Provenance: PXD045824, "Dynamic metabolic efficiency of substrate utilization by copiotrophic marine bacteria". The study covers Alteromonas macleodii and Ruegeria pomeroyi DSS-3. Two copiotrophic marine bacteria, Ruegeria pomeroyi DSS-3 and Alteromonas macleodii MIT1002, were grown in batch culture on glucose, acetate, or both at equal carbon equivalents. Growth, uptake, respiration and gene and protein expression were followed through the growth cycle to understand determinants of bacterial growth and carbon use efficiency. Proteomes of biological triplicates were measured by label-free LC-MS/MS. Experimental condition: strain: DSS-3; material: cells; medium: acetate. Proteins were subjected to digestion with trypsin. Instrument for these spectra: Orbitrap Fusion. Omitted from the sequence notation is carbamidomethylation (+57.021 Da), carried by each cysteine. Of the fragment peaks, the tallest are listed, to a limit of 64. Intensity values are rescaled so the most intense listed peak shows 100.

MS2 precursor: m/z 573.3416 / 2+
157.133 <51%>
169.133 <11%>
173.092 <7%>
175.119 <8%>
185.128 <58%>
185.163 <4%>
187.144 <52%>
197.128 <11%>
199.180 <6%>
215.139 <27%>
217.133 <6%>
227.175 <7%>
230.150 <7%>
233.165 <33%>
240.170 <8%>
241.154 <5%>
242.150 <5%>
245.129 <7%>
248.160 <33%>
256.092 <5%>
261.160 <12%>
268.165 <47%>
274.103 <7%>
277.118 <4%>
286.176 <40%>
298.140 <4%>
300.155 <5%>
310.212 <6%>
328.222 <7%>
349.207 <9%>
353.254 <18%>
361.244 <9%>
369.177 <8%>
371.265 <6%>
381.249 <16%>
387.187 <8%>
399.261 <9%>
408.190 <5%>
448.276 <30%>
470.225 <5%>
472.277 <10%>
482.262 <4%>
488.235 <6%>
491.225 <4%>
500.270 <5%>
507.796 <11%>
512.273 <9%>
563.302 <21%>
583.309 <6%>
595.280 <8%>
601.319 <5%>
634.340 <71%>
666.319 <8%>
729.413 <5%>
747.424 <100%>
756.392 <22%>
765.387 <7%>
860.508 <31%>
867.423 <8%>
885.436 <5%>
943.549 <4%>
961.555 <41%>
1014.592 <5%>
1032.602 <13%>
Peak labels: 157.133 is a2 | 173.092 is internal-AT | 185.128 is b2 | 187.144 is internal-TL-CO | 197.128 is internal-TL-H2O | 199.180 is internal-LL-CO | 215.139 is internal-TL | 227.175 is internal-LL | 230.150 is y2-H2O | 248.160 is y2 | 256.092 is internal-ADS-H2O | 268.165 is b3-H2O | 274.103 is internal-ADS | 286.176 is b3 | 300.155 is internal-LAD | 310.212 is internal-TLL-H2O | 328.222 is internal-TLL | 361.244 is y3 | 371.265 is a4 | 381.249 is b4-H2O | 387.187 is internal-LADS | 399.261 is b4 | 448.276 is y4 | 472.277 is y9-H2O^2+ | 507.796 is y10-H2O^2+ | 563.302 is y5 | 634.340 is y6 | 729.413 is y7-H2O | 747.424 is y7 | 860.508 is y8 | 943.549 is y9-H2O | 961.555 is y9 | 1014.592 is y10-H2O | 1032.602 is y10
Top hit: LATLLADSLTK
Match confidence: 99%
Theoretical neutral mass: 1144.6703 Da
Error: -1.5 ppm
Intensity explained: 75%
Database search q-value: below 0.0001
Protein's organism: Ruegeria pomeroyi
Order not fixed by the main ion series: T10-K11